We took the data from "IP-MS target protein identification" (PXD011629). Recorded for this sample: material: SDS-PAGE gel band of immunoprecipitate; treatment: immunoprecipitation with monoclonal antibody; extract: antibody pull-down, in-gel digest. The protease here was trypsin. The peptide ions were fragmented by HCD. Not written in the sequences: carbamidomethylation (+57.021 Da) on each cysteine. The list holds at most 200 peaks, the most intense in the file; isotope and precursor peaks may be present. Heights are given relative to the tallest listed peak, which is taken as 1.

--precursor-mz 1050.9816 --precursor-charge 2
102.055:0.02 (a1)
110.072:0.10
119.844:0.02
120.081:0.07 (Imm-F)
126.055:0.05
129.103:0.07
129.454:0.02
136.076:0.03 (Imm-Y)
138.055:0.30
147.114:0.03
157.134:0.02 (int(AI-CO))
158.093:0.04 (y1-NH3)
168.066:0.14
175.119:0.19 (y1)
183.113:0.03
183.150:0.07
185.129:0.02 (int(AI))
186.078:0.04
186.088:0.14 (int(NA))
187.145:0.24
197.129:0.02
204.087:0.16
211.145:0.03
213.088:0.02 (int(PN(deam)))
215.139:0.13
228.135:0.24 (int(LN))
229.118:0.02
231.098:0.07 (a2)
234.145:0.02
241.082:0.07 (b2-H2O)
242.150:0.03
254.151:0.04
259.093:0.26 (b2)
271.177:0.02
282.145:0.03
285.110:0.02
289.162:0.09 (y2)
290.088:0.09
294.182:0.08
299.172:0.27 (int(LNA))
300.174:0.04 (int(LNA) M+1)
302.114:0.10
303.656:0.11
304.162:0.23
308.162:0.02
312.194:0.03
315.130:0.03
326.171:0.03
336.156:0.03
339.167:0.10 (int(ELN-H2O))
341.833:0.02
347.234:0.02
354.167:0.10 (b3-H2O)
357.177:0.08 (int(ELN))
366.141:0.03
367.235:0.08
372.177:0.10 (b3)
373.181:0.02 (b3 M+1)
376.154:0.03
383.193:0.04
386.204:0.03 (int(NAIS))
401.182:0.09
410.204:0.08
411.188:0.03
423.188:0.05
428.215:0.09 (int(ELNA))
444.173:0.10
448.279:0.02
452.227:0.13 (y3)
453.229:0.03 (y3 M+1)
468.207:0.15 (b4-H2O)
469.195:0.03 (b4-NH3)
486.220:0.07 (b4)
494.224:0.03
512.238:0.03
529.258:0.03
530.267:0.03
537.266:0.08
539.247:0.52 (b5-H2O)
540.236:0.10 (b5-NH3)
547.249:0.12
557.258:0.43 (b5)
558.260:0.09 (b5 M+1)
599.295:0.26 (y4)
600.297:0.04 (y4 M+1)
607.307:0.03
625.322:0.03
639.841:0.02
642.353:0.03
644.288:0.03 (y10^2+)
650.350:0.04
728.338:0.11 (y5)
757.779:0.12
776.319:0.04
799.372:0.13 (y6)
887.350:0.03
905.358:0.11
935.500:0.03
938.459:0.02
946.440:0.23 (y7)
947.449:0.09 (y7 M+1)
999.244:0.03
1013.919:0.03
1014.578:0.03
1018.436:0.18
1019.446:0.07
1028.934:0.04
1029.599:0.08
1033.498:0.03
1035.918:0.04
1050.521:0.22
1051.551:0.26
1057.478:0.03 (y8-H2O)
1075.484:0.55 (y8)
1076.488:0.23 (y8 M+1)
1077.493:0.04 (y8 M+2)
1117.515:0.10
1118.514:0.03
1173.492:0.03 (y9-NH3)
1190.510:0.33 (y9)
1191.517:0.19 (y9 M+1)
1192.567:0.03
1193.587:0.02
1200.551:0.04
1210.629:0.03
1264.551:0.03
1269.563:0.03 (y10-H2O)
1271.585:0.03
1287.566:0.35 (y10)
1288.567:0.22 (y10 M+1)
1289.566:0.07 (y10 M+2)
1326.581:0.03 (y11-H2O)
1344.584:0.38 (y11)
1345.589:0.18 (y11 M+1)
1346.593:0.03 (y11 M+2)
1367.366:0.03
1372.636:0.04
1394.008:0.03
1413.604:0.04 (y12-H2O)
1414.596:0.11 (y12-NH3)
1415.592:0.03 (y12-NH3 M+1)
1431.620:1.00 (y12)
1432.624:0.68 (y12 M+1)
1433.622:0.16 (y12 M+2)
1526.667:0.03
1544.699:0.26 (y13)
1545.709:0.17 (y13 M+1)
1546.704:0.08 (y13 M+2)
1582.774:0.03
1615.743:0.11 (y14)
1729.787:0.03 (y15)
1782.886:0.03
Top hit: EELNAISGPN(deam)EFAEFYNR
Confidence: 0.99
Not ruled out: none in contention
Mods: deamidation on N10
Formula: C93H133N23O33
Calculated monoisotopic mass: 2099.9436 Da
Mass error: +2.4 ppm
Explained intensity: 65%
Backbone bonds with an ion: 16 of 17
Source protein: Splicing factor 3A subunit 3 (SF3A3, Q12874)
Taxon: Homo sapiens
Order taken from the database: none